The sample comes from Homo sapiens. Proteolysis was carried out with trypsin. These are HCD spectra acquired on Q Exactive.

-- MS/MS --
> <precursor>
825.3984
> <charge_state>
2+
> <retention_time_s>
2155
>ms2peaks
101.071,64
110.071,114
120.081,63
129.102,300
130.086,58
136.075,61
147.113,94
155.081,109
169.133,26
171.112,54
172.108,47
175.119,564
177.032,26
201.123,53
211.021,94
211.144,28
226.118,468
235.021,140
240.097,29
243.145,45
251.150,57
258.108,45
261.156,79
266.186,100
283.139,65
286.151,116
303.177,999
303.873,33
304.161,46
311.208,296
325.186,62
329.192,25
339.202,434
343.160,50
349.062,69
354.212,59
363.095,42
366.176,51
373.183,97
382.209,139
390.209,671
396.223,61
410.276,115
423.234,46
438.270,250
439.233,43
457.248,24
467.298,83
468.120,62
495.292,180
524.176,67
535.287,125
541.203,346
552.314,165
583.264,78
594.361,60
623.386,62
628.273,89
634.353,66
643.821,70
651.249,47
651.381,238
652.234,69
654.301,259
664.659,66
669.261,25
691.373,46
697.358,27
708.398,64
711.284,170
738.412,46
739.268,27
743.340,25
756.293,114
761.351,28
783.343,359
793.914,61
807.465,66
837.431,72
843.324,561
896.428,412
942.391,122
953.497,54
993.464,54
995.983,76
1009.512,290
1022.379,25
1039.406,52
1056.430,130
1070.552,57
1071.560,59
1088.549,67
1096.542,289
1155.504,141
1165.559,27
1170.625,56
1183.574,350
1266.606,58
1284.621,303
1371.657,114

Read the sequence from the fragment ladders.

Neutral precursor mass: 1648.782 Da, from m/z 825.3984 at charge 2+.

For the y series, read from the C-terminus and start from water plus a proton (19.018):
y1 175.119: +156.101 = R
y2 303.177: +128.058 = Q
y3 390.209: +87.032 = S
y4 541.203: +150.994 = C(+47.98)
y5 669.261: +128.058 = Q
y6 756.293: +87.032 = S
y7 843.324: +87.031 = S
y8 942.391: +99.067 = V
y9 1056.430: +114.039 = N
y10 1155.504: +99.074 = V
Going from the last y ion to the whole peptide (MH+): 494.29 = residues left unassigned

Start at 1.007 (a proton) and follow the b series from the N-terminus:
b 382.209: +381.202 = residues left unassigned
b 495.292: +113.083 = L/I
b 594.361: +99.069 = V
b 708.398: +114.037 = N
b 807.465: +99.067 = V

Putting the steps together: <gap 381.202>LVNVSSQC(triox)SQR. This is not a full sequence. Leu and Ile weigh the same, so both are written L.

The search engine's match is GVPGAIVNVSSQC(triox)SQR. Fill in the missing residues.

- GVPGA: calculated 381.201, observed 381.202
Its calculated mass is 1648.784 Da, and the precursor gives 1648.782.

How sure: 90%
Peak annotations: y1 at 175.12; y2 at 303.18; y3 at 390.21; y4 at 541.20; y5 at 669.26; y6 at 756.29; y7 at 843.32; y8 at 942.39; y9 at 1056.43; y10 at 1155.50; b5 at 382.21; b6 at 495.29; b7 at 594.36; b8 at 708.40; b9 at 807.47; y2-NH3 at 286.15; y3-NH3 at 373.18; y4-NH3 at 524.18; y5-H2O at 651.25; y5-NH3 at 652.23; y6-NH3 at 739.27; y9-NH3 at 1039.41; b8-NH3 at 691.37; a2 at 129.10; a5 at 354.21; a6 at 467.30; int. PGA at 226.12; int. VPGA at 325.19; int. PGAI at 339.20; int. PGAIV at 438.27; int. PGAIVN at 552.31; Q immonium at 101.07